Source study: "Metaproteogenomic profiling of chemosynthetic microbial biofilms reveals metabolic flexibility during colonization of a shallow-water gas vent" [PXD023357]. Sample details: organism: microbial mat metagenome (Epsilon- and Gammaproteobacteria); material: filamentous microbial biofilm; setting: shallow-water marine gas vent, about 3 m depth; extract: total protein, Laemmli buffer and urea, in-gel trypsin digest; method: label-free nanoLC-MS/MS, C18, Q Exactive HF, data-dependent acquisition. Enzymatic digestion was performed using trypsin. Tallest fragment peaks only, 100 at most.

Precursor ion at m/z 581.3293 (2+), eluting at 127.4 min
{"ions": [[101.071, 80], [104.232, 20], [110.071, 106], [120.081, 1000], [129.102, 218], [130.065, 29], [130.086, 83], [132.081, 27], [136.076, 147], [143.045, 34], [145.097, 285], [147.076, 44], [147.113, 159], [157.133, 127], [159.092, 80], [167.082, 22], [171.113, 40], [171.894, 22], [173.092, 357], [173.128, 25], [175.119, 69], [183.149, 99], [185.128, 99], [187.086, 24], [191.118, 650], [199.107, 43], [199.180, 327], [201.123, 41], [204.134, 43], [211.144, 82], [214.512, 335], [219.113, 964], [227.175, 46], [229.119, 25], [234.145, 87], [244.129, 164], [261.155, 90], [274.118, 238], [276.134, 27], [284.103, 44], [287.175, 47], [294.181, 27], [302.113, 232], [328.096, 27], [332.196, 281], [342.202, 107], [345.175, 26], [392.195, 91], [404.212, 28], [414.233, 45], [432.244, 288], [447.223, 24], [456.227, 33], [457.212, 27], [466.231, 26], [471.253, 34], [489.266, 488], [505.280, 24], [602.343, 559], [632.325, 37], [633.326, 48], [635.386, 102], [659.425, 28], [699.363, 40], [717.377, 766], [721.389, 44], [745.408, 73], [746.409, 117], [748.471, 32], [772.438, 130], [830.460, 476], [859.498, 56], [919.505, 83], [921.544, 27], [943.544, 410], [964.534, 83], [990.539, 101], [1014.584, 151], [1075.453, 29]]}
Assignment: FALIDLGPTSK
Assignment confidence: almost certain
Other candidates: none
Mods: none
Monoisotopic mass: 1160.6441 Da
Precursor error: -0.1 ppm
Share of listed intensity explained: 60%
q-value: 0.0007
Precursor neutral mass: 1160.644 Da
Stretches of unproven order: D5-L6, P8-T9
Ion assignments:
y1	147.113
y2	234.145
y4	432.244
y5	489.266
y7	717.377
y8	830.460
y9	943.544
y10	1014.584
b2	219.113
b3	332.196
y1-H2O	129.102
y1-NH3	130.086
y4-H2O	414.233
y5-H2O	471.253
y7-H2O	699.363
a2	191.118
internal AL-CO	157.133
internal LG	171.113
internal AL	185.128
internal PT	199.107
internal LI-CO	199.180
internal ID-CO	201.123
internal LI	227.175
internal ID	229.119
internal LID	342.202
Imm-F	120.081